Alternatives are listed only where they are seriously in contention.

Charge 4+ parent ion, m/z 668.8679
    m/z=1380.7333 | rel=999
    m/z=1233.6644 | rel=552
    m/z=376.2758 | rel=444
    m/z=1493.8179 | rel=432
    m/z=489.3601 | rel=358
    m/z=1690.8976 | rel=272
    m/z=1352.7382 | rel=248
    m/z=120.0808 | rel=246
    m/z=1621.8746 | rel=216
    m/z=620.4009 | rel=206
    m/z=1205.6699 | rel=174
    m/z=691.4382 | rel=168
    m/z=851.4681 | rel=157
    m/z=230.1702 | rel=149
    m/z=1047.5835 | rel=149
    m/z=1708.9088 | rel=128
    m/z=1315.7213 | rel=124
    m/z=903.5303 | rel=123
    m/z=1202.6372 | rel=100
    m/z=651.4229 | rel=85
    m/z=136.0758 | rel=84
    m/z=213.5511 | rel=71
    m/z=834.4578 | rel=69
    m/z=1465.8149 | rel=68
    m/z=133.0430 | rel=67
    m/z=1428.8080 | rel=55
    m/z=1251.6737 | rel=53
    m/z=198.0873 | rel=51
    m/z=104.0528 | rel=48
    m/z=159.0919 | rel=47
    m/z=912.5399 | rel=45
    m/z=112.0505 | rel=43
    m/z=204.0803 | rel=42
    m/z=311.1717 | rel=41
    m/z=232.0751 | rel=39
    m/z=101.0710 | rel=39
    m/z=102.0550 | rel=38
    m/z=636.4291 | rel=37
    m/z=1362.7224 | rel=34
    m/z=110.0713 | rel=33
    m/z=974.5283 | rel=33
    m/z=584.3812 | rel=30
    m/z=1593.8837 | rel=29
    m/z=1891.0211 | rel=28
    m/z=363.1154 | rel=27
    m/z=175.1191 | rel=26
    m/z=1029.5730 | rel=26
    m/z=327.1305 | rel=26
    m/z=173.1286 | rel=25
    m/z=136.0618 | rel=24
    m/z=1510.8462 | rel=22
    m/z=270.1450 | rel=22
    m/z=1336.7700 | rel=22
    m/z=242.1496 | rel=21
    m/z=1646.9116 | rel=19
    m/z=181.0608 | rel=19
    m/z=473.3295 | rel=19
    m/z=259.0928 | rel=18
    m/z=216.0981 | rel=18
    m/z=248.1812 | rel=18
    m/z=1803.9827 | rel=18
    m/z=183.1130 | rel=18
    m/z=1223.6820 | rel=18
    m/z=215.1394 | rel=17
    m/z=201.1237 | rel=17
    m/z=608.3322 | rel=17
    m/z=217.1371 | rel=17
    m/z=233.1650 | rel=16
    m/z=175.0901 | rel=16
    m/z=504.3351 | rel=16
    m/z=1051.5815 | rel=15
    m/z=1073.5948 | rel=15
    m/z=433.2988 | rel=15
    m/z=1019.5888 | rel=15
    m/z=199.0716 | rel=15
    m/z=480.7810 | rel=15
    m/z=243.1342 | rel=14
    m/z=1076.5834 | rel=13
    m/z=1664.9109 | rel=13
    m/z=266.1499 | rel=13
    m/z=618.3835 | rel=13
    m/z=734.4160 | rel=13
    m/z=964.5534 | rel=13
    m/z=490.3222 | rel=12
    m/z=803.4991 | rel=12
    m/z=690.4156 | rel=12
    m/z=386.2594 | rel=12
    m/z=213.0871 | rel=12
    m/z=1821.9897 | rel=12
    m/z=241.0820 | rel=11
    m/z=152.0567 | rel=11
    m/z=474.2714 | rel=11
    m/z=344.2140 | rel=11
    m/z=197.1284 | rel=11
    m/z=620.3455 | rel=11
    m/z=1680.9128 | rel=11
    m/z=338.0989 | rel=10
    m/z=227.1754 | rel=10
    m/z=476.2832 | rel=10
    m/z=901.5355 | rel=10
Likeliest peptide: (tmt)-NSK(tmt)DGSWFIQSLC(cam)AMLK(tmt) (almost certain, 99%)
Chemical formula: C111[13C]12H197N26[15N]3O32S2 | Monoisotopic mass: 2671.4434 Da | Source protein: Caspase-3 (CASP3, P42574) | Residues: 208-224 | Organism: Homo sapiens | Order not shown by the fragments: S2-D4
Annotated peaks:
m/z 101.0710: immonium Q
m/z 104.0528: immonium M
m/z 120.0808: immonium F
m/z 133.0430: immonium C(cam)
m/z 159.0919: immonium W
m/z 173.1286: int SL-CO
m/z 183.1130: int SL-H2O
m/z 198.0873: int QS-H2O
m/z 201.1237: int SL
m/z 204.0803: int C(cam)A-CO
m/z 216.0981: int QS
m/z 230.1702: whole tag
m/z 232.0751: int C(cam)A
m/z 242.1496: int IQ
m/z 344.2140: b1
m/z 363.1154: int C(cam)AM
m/z 376.2758: y1
m/z 474.2714: y6-NH3^2
m/z 480.7810: b5^2
m/z 489.3601: y2
m/z 608.3322: b7-H2O^2
m/z 620.4009: y3
m/z 691.4382: y4
m/z 851.4681: y5
m/z 903.5303: b4
m/z 964.5534: y6
m/z 1019.5888: a6
m/z 1029.5730: b6-H2O
m/z 1047.5835: b6
m/z 1051.5815: y7
m/z 1205.6699: a7
m/z 1233.6644: b7
m/z 1352.7382: a8
m/z 1362.7224: b8-H2O
m/z 1380.7333: b8
m/z 1465.8149: a9
m/z 1493.8179: b9
m/z 1593.8837: a10
m/z 1621.8746: b10
m/z 1680.9128: a11
m/z 1690.8976: b11-H2O
m/z 1708.9088: b11
m/z 1803.9827: b12-H2O
m/z 1821.9897: b12

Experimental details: This one is from Homo sapiens. Experimental condition: material: esophageal biopsy; multiplexed: Barrett's esophagus, paired adjacent normal and non-Barrett's control biopsies. The enzyme used for digestion was trypsin. Instrument: Q Exactive HF-X. Where isotope peaks gave a fragment's charge, it was converted to its singly charged m/z.